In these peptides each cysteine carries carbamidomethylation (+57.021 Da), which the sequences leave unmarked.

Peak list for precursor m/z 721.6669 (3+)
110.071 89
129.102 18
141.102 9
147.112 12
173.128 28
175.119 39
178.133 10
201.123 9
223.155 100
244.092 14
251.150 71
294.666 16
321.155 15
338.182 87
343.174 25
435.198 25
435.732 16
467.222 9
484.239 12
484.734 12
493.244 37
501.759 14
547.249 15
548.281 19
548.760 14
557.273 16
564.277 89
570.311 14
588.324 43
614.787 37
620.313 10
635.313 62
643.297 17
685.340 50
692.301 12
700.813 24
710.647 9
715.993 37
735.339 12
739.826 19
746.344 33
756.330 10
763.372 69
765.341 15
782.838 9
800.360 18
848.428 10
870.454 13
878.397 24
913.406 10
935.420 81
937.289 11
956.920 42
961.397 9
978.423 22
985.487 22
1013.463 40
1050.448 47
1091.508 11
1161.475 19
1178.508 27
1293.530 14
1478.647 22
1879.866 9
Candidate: HLYRN[+0.9840]GKDQDGDQAPEYR - 99%
Error: +0.5 ppm | Source protein: Myelin-oligodendrocyte glycoprotein (MOG, Q16653) | Neutral mass: 2161.979 Da | Residues the ladder does not order: Y3-R4, G6-K7
Annotation:
* 223.155 = a2
* 110.071 = imm(H)
* 564.277 = y4
* 338.182 = y2
* 935.420 = y8
* 251.150 = b2
* 763.372 = y6
* 635.313 = y5
* 685.340 = b5
* 1050.448 = y9
* 956.920 = y16++
* 1013.463 = y17++
* 175.119 = y1
* 715.993 = parent-NH3+++
* 493.244 = b8++
* 614.787 = b10++
* 746.344 = y6-NH3
* 1178.508 = y10
* 435.198 = YRN[+0.9840] internal
* 343.174 = b5++
* 878.397 = y7
* 700.813 = b12++
* 985.487 = b8
* 1478.647 = y13
* 548.281 = LYRN[+0.9840] internal
* 1161.475 = y10-NH3
* 739.826 = y13++
* 800.360 = b14++
* 643.297 = b11++
* 435.732 = b7++
* 557.273 = b9++
* 321.155 = y2-NH3
* 547.249 = y4-NH3
* 244.092 = DQ internal
* 570.311 = b4
* 548.760 = b9-NH3++
* 1293.530 = y11
* 870.454 = b7
* 484.734 = b8-NH3++
* 484.239 = b8-H2O++
* 692.301 = b12-NH3++
* 913.406 = b16++
* 756.330 = b13-NH3++
* 467.222 = y3

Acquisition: The sample analysed here came from Homo sapiens. Recorded for this sample: clinical group: histologically normal; time: adult; material: frontal cortex; extract: basic reversed-phase peptide fractionation; method: basic reversed-phase fractionation, LTQ Orbitrap Elite; fraction: 06. Acquired with HCD fragmentation.